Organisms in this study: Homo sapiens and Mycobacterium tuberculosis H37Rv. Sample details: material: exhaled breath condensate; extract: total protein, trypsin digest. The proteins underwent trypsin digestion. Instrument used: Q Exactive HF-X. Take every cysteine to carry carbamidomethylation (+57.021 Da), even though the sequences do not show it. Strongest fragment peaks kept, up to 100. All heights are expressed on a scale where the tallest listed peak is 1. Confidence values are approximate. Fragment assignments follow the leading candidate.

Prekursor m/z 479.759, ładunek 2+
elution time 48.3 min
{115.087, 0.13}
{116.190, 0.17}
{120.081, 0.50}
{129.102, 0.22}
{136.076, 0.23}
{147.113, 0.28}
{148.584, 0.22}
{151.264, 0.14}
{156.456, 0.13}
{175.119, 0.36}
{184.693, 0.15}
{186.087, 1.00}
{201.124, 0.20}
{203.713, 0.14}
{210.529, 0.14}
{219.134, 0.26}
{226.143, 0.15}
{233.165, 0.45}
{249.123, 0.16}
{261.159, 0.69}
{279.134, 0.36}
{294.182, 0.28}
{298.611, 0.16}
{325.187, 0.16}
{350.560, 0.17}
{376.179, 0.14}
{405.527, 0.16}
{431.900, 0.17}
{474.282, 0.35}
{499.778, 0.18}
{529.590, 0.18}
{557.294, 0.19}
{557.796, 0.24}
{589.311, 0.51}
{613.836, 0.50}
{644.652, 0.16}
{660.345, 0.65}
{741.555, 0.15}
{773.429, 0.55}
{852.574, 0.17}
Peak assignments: 175.119 = y1 +R, 474.282 = y3 +IW, 589.311 = y4 +D, 660.345 = y5 +A, 773.429 = y6 +L, 186.087 = b2 +AN
Candidate: ANLADIWR
Match probability: 98%
Chemical formula: C43H67N13O12 | Calculated monoisotopic mass: 957.5032 Da | Explained intensity: 31% | Backbone bonds with an ion: 5 of 7 | Precursor neutral mass: 957.503 Da | Residues the ladder does not order: A1-N2, I6-W7